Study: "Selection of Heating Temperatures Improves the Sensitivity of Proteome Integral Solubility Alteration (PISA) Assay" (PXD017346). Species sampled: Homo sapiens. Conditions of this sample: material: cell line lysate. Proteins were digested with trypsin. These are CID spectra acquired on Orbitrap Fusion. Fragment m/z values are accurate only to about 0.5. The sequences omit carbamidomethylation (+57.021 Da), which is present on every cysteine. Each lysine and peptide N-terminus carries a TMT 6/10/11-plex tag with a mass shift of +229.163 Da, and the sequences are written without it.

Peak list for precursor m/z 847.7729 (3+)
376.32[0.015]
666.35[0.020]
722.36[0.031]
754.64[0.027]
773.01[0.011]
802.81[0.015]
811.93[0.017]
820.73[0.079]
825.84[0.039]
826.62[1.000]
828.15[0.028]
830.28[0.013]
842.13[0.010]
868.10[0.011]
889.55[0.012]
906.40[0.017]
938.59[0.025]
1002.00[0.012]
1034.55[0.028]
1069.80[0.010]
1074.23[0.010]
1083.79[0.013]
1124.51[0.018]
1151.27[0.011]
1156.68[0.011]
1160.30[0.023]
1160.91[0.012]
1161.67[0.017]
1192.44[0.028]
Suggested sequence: TSFTPVGDVFELNFM[Oxidation]NVK, carrying a sodium ion in place of a proton (+21.982 Da) at an undetermined site
Confidence: low, 40%
Ion assignments:
m/z 754.64: y10^2+
m/z 938.59: y14^2+
m/z 666.35: b4
m/z 1034.55: b8